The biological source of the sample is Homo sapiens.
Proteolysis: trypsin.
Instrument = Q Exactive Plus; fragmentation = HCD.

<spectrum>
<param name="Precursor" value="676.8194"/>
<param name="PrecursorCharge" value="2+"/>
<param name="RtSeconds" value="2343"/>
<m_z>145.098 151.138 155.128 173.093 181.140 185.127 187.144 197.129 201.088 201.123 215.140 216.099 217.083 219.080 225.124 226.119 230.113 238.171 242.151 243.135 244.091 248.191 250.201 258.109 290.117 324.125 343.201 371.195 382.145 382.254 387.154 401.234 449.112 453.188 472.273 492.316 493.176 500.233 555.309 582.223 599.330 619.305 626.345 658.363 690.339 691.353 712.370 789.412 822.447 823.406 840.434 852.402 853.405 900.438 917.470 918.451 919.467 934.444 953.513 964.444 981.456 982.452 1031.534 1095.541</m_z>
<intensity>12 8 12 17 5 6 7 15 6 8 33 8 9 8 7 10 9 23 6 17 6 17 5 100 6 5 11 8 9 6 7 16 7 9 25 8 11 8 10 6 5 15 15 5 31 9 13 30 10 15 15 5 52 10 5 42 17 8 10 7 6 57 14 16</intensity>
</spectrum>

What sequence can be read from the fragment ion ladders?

Precursor m/z = 676.8194, charge = 2+, neutral mass = 1351.624 Da.

From a start of water plus a proton (19.018), the y ions read from the C-terminal end:
y1 151.138: +132.120 = K(+4.03)
y2 238.171: +87.033 = S
y3 401.234: +163.063 = Y
y4 472.273: +71.039 = A
y5 619.305: +147.032 = M(+15.99)
y6 690.339: +71.034 = A
y7 853.405: +163.066 = Y
y8 982.452: +129.047 = E
y9 1095.541: +113.089 = L/I
MH+ exceeds the last y ion by 257.09, corresponding to a gap consistent with E + Q

The b ions, taken from the N-terminus, build up from a proton (1.007):
b ion 258.109: +257.102 = a gap consistent with A + W, or E + Q
b ion 371.195: +113.086 = L/I
b ion 500.233: +129.038 = E

From these steps alone: [257.102 Da]LEYAM(+15.99)AYSK(+4.03). I and L are not distinguished.

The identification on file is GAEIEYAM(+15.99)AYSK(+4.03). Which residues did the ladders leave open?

The gap of 257.102 is GAE, calculated 257.101.
Its calculated mass is 1351.627 Da, and the precursor gives 1351.624.

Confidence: 0.99
Peaks accounted for: 258.11 is b(3); 982.45 is y(8); 853.41 is y(7); 918.45 is y(8)-CH4SO; 215.14 is int(EI-CO); 690.34 is y(6); 789.41 is y(7)-CH4SO; 472.27 is y(4); 238.17 is y(2); 173.09 is int(AE-CO); 243.14 is int(EI); 401.23 is y(3); 1095.54 is y(9); 626.35 is y(6)-CH4SO; 619.31 is y(5); 1031.53 is y(9)-CH4SO; 343.20 is a(4); 555.31 is y(5)-CH4SO; 382.15 is int(YAM(+15.99)); 230.11 is a(3); 500.23 is b(5); 371.20 is b(4); 219.08 is int(AM(+15.99)); 151.14 is y(1); 964.44 is y(8)-H2O; 225.12 is int(EI-H2O); 201.09 is int(AE); 290.12 is int(AM(+15.99)A)